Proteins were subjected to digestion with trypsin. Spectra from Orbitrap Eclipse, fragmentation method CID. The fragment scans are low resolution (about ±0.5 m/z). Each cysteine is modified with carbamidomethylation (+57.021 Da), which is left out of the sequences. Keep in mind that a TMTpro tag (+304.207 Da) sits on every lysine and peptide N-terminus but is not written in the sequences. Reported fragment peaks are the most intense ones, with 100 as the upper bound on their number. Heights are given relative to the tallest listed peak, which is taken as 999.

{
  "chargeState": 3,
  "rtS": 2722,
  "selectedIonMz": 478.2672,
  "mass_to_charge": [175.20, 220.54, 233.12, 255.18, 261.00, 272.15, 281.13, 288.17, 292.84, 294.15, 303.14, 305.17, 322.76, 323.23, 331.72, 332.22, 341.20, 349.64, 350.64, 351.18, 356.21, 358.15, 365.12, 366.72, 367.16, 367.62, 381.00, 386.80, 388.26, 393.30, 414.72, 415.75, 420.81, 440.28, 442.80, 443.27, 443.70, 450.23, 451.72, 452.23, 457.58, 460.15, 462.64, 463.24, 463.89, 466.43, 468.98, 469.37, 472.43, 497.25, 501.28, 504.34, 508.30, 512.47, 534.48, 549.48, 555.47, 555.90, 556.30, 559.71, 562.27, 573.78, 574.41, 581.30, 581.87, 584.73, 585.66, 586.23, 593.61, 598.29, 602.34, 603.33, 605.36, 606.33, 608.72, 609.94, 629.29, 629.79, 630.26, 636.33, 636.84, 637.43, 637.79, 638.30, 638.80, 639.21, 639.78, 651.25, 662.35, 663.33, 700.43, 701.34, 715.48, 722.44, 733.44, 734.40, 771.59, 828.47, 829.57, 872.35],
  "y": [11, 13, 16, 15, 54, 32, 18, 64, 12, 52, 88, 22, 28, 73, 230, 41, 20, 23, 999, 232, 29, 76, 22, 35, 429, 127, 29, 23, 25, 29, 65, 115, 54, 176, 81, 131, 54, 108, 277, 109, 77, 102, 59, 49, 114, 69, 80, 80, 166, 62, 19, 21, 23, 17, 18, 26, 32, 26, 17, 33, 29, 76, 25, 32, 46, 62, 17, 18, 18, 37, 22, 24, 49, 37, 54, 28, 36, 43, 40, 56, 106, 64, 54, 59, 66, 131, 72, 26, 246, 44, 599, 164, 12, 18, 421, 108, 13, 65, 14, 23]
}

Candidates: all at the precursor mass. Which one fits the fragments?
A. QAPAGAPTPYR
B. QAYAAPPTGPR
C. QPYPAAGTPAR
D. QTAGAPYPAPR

Choose D, QTAGAPYPAPR. In terms of matched b and y ions, the counts are 3 for A, 3 for B, 3 for C and 15 for D.

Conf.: very strong, 99%
Identified fragments: 272.15 (y2); 331.72 (b4^2); 350.64 (y6^2); 367.16 (b5^2); 415.75 (b6^2); 440.28 (y4); 450.23 (y9^2); 472.43 (prec-18^3); 603.33 (y5); 605.36 (b3); 662.35 (b4); 663.33 (b4 iso1); 700.43 (y6); 701.34 (y6 iso1); 733.44 (b5); 734.40 (b5 iso1); 828.47 (y8); 829.57 (y8 iso1)